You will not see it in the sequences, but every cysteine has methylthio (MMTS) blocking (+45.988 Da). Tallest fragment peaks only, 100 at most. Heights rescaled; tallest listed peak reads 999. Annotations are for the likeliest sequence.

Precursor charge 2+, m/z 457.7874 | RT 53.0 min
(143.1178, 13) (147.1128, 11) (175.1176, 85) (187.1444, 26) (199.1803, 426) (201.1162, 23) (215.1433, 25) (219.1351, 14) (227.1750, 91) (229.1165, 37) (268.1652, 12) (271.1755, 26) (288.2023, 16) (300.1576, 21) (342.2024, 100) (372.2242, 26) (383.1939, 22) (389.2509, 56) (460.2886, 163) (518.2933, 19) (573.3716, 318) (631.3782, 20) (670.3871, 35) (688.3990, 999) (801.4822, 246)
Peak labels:
ion	m/z
y1+	175.1176
a2+	199.1803
b2+	227.1750
int LD	229.1165
y2-NH3+	271.1755
y2+	288.2023
int DLA	300.1576
b3+	342.2024
y3-NH3+	372.2242
y3+	389.2509
y4+	460.2886
y5+	573.3716
y6-H2O+	670.3871
y6+	688.3990
y7+	801.4822
Proposed peptide: LLDLATIR, 0.99
Monoisotopic mass: 913.5597 Da | Backbone bonds with an ion: 7 of 7 | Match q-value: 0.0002 | Precursor neutral mass: 913.560 Da | Order not fixed by the main ion series: none

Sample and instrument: Organism of origin: Acipenser baerii. Comparative proteomic study of eggs and ovarian fluid collected from the same five hormonally stimulated Siberian sturgeon females in the spawning season. The aim was to characterise the protein composition of both materials and identify differentially abundant proteins and their functions. Digestion of the proteins employed trypsin. The measurements were made on Orbitrap Exploris 480.